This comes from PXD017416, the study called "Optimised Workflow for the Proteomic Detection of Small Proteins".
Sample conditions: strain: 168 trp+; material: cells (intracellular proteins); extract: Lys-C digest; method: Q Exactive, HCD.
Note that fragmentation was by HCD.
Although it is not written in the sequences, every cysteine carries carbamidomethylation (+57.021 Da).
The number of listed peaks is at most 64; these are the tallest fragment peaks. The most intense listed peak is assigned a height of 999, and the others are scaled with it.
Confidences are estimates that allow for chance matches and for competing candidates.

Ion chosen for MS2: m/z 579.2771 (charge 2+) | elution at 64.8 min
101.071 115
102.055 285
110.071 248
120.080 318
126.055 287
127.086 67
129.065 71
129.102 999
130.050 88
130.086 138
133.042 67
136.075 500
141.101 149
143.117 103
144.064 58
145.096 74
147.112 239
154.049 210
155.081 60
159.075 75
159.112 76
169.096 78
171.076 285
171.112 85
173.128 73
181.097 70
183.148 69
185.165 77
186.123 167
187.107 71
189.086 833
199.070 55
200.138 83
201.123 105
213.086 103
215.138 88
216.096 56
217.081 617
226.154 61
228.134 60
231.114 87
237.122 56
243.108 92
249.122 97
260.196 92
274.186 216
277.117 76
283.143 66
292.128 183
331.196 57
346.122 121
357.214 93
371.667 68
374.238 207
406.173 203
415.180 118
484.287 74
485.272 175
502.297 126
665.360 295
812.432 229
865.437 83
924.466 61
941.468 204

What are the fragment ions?
147.11: y_1 +K | 260.20: y_2 +L | 374.24: y_3 +N | 502.30: y_4 +Q | 665.36: y_5 +Y | 812.43: y_6 +F | 941.47: y_7 +E | 217.08: b_2 +SE | 346.12: b_3 +E | 129.10: y_1-H2O | 130.09: y_1-NH3 | 357.21: y_3-NH3 | 484.29: y_4-H2O | 485.27: y_4-NH3 | 199.07: b_2-H2O | 189.09: a_2 | 200.14: int. NL-CO | 228.13: int. NL | 243.11: int. QN | 249.12: int. EF-CO | 277.12: int. EF | 292.13: int. YQ | 406.17: int. YQN | 101.07: imm(Q) | 102.06: imm(E) | 120.08: imm(F) | 136.08: imm(Y)

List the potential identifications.
SEEFYQNLK, 99%